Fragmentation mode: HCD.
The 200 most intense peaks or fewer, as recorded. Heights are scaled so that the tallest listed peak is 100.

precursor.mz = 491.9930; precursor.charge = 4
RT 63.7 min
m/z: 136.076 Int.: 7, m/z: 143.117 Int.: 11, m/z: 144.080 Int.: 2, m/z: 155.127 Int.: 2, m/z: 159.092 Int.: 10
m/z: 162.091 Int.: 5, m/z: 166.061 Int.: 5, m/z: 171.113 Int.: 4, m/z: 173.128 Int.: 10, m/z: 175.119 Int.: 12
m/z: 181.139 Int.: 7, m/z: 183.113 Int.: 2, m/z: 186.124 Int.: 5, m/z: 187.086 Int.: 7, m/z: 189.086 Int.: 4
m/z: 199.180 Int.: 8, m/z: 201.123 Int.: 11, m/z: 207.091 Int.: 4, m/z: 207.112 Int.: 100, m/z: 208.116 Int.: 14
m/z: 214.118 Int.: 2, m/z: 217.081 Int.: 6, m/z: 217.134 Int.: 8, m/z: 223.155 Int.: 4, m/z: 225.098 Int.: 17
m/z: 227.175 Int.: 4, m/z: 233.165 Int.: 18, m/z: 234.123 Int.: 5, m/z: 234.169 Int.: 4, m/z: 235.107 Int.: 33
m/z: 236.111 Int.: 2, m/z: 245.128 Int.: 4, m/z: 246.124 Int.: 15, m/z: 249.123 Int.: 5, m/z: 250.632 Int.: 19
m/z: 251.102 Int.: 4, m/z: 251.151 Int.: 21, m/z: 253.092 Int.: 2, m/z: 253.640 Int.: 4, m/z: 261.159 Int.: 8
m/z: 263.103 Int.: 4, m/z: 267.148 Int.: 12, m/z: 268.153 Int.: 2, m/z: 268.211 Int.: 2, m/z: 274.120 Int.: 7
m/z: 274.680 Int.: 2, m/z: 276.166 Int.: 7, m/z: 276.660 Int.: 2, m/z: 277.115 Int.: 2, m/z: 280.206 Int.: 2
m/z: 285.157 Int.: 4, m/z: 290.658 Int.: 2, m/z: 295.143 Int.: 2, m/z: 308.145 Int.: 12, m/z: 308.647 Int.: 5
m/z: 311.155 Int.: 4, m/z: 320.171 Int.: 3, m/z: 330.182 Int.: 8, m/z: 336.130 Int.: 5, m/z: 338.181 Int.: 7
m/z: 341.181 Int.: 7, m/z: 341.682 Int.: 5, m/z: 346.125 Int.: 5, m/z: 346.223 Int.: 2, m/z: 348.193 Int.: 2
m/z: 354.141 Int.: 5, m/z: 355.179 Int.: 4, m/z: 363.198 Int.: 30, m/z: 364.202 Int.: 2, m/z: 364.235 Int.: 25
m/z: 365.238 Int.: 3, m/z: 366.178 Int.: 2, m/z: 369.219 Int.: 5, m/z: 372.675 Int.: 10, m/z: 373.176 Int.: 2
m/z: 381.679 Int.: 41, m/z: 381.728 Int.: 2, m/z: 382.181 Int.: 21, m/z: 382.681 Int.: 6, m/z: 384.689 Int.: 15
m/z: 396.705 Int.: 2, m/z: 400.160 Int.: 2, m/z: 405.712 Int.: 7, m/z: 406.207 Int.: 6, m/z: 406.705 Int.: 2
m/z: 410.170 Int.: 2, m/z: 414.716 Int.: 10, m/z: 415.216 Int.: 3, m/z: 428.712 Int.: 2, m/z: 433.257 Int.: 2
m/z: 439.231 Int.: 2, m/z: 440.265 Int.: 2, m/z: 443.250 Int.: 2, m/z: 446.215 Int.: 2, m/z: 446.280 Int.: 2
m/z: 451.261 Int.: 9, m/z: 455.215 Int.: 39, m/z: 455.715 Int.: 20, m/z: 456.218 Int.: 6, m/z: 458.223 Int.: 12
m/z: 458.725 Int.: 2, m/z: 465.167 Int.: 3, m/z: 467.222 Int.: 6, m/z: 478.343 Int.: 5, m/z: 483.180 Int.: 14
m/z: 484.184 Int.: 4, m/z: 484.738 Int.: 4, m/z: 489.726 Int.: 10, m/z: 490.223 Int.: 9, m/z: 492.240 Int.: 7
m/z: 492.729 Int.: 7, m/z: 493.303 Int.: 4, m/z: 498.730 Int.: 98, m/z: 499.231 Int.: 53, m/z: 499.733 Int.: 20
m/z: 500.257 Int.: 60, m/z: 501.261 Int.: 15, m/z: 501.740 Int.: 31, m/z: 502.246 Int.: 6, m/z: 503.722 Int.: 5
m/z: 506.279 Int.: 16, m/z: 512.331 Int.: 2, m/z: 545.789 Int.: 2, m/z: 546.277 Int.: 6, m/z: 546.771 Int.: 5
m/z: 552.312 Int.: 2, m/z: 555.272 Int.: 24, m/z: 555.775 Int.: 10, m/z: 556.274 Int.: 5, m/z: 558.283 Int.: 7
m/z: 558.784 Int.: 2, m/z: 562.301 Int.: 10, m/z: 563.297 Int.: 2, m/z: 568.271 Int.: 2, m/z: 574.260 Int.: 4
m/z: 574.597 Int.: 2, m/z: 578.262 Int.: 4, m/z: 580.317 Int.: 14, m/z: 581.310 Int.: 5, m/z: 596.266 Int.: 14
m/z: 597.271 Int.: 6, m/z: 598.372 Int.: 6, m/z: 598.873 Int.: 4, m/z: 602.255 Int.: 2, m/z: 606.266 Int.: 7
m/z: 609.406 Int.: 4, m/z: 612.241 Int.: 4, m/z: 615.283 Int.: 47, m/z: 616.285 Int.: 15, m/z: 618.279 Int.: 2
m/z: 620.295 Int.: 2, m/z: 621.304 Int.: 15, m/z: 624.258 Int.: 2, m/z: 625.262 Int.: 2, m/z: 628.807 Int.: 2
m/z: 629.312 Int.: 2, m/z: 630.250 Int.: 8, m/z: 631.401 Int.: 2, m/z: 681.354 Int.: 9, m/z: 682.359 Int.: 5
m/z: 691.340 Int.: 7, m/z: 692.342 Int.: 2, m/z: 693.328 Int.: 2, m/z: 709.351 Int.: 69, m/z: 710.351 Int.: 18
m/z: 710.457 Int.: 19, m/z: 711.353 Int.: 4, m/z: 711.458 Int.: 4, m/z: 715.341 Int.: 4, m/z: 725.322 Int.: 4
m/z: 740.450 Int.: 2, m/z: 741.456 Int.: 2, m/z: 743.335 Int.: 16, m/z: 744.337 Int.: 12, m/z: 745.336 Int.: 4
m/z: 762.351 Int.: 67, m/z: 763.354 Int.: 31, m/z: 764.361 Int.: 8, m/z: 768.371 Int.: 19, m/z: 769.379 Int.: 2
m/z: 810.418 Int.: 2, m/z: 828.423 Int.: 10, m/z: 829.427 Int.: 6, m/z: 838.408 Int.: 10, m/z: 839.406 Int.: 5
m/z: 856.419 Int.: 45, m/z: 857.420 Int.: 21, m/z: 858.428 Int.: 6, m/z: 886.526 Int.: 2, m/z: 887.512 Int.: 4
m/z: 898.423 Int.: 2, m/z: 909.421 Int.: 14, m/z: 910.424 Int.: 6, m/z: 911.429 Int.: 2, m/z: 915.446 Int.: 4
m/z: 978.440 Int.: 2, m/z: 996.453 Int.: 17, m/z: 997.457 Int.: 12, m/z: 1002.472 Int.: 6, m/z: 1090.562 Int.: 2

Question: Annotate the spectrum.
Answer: LS-28 internal = 173.128, y1 = 175.119, LS-18 internal = 183.113, ST internal = 189.086, a2 = 199.180, LS internal = 201.123, SF-28 internal = 207.112, SF-28 internal isotope = 208.116, SE internal = 217.081, b4-18(2+) = 217.134, LH-28 internal = 223.155, HS internal = 225.098, b2 = 227.175, FL-28 internal = 233.165, FL-28 internal isotope = 234.169, SF internal = 235.107, SF internal isotope = 236.111, EF-28 internal = 249.123, y4(2+) = 250.632, LH internal = 251.151, DH internal = 253.092, FL internal = 261.159, FD internal = 263.103, FF-28 internal = 267.148, FF-28 internal isotope = 268.153, y2 = 276.166, EF internal = 277.115, b5(2+) = 290.658, FF internal = 295.143, y5(2+) = 308.145, y5(2+) isotope = 308.647, LHS-18 internal = 320.171, FLS-18 internal = 330.182, HSE-18 internal = 336.130, LHS internal = 338.181, SEE internal = 346.125, b3-18 = 346.223, FLS internal = 348.193, HSE internal = 354.141, b6(2+) = 355.179, y3 = 363.198, y3 isotope = 364.202, b3 = 364.235, b3 isotope = 365.238, y6-18(2+) = 372.675, y6-18(2+) isotope = 373.176, y6(2+) = 381.679, y6(2+) isotope = 382.181, y6(2+) 2nd isotope = 382.681, FDH internal = 400.160, FFD internal = 410.170, b7(2+) = 428.712, b4-18 = 433.257, b4 = 451.261, y7(2+) = 455.215, y7(2+) isotope = 455.715, y7(2+) 2nd isotope = 456.218, LHSE internal = 467.222, HSEE internal = 483.180, HSEE internal isotope = 484.184, y8-18(2+) = 489.726, y8-18(2+) isotope = 490.223, y8(2+) = 498.730, y8(2+) isotope = 499.231, y8(2+) 2nd isotope = 499.733, y4 = 500.257, y4 isotope = 501.261, y9(2+) = 555.272, y9(2+) isotope = 555.775, y9(2+) 2nd isotope = 556.274, b5-18 = 562.301, y5 = 615.283, y5 isotope = 616.285, y10-17(2+) = 620.295, y10(2+) = 628.807, y10(2+) isotope = 629.312, a6 = 681.354, a6 isotope = 682.359, b6-18 = 691.340, b6-18 isotope = 692.342, y11(2+) = 693.328, b6 = 709.351, b6 isotope = 710.351, b6 2nd isotope = 711.353, y6 = 762.351, y6 isotope = 763.354, y6 2nd isotope = 764.361, a7 = 828.423, a7 isotope = 829.427, b7-18 = 838.408, b7-18 isotope = 839.406, b7 = 856.419, b7 isotope = 857.420, b7 2nd isotope = 858.428, y7 = 909.421, y7 isotope = 910.424, y7 2nd isotope = 911.429, y8-18 = 978.440, y8 = 996.453, y8 isotope = 997.457

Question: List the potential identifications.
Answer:
1) ILHSEEFLSFFDHSTR: high, 99%

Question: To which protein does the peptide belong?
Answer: Cytoplasmic dynein 1 intermediate chain 2 (DYNC1I2, Q13409), residues 216 to 231.